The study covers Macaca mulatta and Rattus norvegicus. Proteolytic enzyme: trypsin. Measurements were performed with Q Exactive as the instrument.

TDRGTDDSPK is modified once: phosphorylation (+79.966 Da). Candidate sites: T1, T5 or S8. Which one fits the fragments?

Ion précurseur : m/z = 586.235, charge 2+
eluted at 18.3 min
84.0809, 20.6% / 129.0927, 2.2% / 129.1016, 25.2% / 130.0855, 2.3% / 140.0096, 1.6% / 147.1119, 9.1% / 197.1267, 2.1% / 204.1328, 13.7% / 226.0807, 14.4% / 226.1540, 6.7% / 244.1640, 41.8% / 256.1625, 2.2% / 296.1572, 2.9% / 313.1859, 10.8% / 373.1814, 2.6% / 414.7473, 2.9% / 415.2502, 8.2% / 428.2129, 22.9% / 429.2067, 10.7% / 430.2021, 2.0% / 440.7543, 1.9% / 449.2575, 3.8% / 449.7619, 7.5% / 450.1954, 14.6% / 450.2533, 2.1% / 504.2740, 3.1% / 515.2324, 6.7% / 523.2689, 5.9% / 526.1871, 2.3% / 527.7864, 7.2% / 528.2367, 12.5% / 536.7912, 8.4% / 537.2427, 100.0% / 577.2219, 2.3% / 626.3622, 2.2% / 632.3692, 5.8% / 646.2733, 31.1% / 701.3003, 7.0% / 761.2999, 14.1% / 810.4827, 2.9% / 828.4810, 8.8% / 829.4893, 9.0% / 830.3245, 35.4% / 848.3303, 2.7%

S8 bears the modification, and the peptide is TDRGTDDS(ph)PK. Checked against y4 at 526.1871, b6 at 646.2733 and b7 at 761.2999: S8 fits, no fit for T5. Ion evidence (b3 at 373.1814, b6 at 646.2733 and b7 at 761.2999) fits S8, not T1.

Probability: 99%
Assignments: 84.0809 (Imm-K-NH3); 129.1016 (y1-H2O); 130.0855 (y1-NH3); 147.1119 (y1); 226.1540 (y2-H2O); 244.1640 (y2); 313.1859 (y3-H3PO4); 373.1814 (b3); 428.2129 (y4-H3PO4); 429.2067 (y8-H3PO4++); 430.2021 (b4); 526.1871 (y4); 537.2427 (p-H3PO4++); 577.2219 (p-H2O++); 646.2733 (b6); 701.3003 (y7-H3PO4); 761.2999 (b7); 830.3245 (b8-H3PO4)